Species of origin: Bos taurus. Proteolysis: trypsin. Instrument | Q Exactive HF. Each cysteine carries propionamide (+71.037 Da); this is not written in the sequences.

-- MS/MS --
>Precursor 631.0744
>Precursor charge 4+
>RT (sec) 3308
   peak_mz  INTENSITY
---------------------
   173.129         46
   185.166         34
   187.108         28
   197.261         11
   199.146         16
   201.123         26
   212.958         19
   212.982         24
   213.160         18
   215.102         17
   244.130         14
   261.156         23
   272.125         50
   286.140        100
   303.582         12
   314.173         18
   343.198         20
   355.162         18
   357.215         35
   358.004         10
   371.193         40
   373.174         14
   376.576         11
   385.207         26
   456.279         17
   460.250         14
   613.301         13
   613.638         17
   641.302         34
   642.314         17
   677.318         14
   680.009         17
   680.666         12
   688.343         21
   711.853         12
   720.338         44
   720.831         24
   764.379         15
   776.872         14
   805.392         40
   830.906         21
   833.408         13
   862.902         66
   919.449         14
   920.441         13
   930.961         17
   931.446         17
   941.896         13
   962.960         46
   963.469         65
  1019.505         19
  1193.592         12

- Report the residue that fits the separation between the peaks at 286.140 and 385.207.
  Gap 99.067: valine (V), residue mass 99.068.

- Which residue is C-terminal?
  The residue is lysine (K).

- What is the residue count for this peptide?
  The peptide is 24 residues long.

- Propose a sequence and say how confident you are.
  IGDVVLSIDGISAHGM(+15.99)THLEAQNK
ID confidence: 99%

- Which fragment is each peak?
  286.14 b3, 862.90 y16++, 963.47 y18++ isotope, 272.13 int. GDV, 962.96 y18++, 720.34 y13++, 805.39 y15++, 371.19 int. GDVV, 357.22 a4, 641.30 y11++, 385.21 b4, 261.16 y2, 688.34 y13-CH4SO++, 830.91 y16-CH4SO++, 1019.51 y19++, 314.17 int. DVV, 680.01 y19+++, 930.96 y18-CH4SO++, 613.64 y17+++ isotope, 642.31 y18+++, 919.45 y17++, 460.25 y4, 244.13 y2-NH3, 776.87 y14++, 373.17 int. SIDG, 613.30 y17+++